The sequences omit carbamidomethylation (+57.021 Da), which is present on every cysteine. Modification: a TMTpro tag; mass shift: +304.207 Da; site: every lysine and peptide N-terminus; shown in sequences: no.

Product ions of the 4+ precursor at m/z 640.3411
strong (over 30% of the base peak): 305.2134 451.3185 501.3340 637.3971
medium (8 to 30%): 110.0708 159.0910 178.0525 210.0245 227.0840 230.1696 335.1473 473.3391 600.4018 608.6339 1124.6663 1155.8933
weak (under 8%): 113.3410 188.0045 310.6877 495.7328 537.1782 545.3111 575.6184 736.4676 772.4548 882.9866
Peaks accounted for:
110.0708: H immonium
159.0910: W immonium
305.2134: whole tag
310.6877: y2-NH3^2+
451.3185: y1
473.3391: a2
501.3340: b2
600.4018: b3
637.3971: y2
736.4676: y3
772.4548: b5
Proposed sequence: PVVGDNGSGM[Oxidation]HVHQSVWK
How sure: 0.80
Alternative assignments: none close
Observed mass: 2557.335 Da

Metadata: Cleavage enzyme: trypsin. Acquisition was done on Orbitrap Exploris 480. These are deconvoluted peaks, so an ion of higher charge, the precursor included, can appear at its 1+ m/z.